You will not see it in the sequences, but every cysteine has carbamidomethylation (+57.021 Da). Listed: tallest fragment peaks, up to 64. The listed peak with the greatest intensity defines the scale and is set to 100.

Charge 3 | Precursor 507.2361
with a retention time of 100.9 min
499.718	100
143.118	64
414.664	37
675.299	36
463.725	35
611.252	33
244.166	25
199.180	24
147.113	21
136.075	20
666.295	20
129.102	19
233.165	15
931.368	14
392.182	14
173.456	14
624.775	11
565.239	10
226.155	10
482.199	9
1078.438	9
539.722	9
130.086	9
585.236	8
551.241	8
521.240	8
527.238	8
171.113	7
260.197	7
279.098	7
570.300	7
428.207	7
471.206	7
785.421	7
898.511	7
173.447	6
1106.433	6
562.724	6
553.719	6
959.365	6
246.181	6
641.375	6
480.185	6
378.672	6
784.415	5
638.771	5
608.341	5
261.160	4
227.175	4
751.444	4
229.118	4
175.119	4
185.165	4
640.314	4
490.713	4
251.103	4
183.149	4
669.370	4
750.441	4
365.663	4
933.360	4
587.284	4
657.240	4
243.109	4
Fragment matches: 147.11: y1, 244.17: y2, 675.30: y12(2+), 171.11: b2, 129.10: y1-18, 130.09: y1-17, 226.16: y2-18, 657.24: y5-18, 666.30: y12-18(2+), 608.34: b7-17, 143.12: a2, 243.11: int. GAN, 136.08: imm Y
Proposed sequence: GLGANVIGYDMFPK with a calcium ion in place of two protons (+37.947 Da); the site is not settled
Match confidence: 35%

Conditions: The sample material stems from Fusobacterium nucleatum subsp. nucleatum ATCC 23726. Sample details: strain: ATCC 23726; material: cells; genome: NZ_CP028109.1. The protease here was trypsin. Setup: Orbitrap Fusion, HCD.